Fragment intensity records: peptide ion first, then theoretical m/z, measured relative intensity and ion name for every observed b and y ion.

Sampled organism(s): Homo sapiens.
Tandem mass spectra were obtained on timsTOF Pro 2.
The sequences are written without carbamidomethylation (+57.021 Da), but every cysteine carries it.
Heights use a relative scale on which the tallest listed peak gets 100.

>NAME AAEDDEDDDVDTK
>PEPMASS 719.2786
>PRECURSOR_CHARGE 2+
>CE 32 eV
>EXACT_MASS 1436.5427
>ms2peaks
peak(248.160, 72) [y(2)]; peak(363.187, 60) [y(3)]; peak(387.151, 66) [b(4)]; peak(462.256, 43) [y(4)]; peak(502.178, 57) [b(5)]
peak(577.283, 100) [y(5)]; peak(631.221, 34) [b(6)]; peak(692.310, 74) [y(6)]; peak(746.247, 25) [b(7)]; peak(807.337, 49) [y(7)]
peak(936.379, 66) [y(8)]; peak(976.301, 59) [b(9)]; peak(1051.406, 55) [y(9)]; peak(1075.370, 47) [b(10)]; peak(1166.433, 20) [y(10)]
peak(1295.476, 34) [y(11)]

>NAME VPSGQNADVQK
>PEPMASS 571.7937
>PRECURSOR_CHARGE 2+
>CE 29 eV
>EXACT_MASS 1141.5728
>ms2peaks
peak(341.182, 100) [b(4)]; peak(674.347, 59) [y(6)]; peak(769.348, 41) [b(8)]; peak(946.459, 95) [y(9)]; peak(1043.512, 57) [y(10)]

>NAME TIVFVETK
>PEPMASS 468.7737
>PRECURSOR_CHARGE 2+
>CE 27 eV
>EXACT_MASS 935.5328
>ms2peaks
peak(314.207, 11) [b(3)]; peak(377.203, 45) [y(3)]; peak(476.271, 76) [y(4)]; peak(623.340, 34) [y(5)]; peak(722.408, 100) [y(6)]